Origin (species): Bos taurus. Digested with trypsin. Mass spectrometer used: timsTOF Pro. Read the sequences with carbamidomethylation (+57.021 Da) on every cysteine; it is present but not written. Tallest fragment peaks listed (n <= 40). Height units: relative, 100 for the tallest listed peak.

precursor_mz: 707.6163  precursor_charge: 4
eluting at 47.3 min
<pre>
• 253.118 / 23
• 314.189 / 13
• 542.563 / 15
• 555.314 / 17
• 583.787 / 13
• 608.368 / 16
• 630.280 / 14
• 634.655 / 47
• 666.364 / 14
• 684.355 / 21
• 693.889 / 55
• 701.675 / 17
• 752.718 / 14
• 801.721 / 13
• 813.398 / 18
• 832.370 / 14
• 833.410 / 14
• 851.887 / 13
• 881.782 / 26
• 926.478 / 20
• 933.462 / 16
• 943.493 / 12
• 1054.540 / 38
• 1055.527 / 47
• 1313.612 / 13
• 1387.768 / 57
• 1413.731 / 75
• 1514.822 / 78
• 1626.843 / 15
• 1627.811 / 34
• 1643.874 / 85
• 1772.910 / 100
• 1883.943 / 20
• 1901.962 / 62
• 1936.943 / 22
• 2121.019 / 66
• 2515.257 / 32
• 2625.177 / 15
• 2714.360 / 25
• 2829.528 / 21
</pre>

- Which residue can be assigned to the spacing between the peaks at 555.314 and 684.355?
  The interval measures 129.041 and matches glutamate (E), residue mass 129.043.

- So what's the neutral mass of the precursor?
  Computed: 2826.436 Da. Method: (m/z − 1.00728) × 4.

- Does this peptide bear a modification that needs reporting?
  Modifications to report: none.

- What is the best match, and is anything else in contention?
  #1 IAQLEEELEEEQGNTELVNDRLKK - 0.99

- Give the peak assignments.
  608.368 (y10++), 693.889 (y12++), 1514.822 (y13), 1643.874 (y14), 1772.910 (y15), 1901.962 (y16), 634.655 (y16+++), 2515.257 (y21), 881.782 (y22+++), 2714.360 (y23), 555.314 (b5), 684.355 (b6), 813.398 (b7), 926.478 (b8), 1055.527 (b9), 1313.612 (b11), 1626.843 (y14-NH3), 1883.943 (y16-H2O)